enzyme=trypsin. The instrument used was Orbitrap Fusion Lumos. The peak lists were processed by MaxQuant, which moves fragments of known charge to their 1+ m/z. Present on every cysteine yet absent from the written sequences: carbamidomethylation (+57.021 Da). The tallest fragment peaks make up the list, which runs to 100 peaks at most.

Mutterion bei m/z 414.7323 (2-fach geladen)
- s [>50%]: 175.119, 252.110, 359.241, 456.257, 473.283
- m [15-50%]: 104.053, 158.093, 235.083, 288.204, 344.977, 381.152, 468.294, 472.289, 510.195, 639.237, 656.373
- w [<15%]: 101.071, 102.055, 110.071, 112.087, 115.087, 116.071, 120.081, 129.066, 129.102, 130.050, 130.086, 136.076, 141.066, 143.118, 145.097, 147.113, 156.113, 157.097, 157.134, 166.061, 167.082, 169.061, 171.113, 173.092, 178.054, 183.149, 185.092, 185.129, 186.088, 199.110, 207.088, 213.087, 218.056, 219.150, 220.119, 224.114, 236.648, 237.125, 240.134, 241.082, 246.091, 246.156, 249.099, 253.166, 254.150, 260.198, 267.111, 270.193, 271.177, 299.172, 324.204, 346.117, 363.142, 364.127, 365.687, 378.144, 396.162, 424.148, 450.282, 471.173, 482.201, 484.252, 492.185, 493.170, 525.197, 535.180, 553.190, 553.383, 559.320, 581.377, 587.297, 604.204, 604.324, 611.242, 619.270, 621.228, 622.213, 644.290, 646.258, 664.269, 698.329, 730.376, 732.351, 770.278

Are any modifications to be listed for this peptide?
No, none.

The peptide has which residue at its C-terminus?
Arginine (R)

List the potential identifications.
  TAPSPSLR (95%)

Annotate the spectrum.
ion	m/z
Imm-R-NH3	112.087
a(2)	145.097
y(1)-NH3	158.093
b(2)	173.092
y(1)	175.119
y(4)++	236.648
y(2)-H2O	270.193
y(2)-NH3	271.177
y(2)	288.204
y(4)	472.289
y(5)	559.320
y(6)	656.373

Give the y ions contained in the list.
y1, y2, y4, y5 and y6.

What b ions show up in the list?
b2.

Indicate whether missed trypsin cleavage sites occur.
The peptide contains none.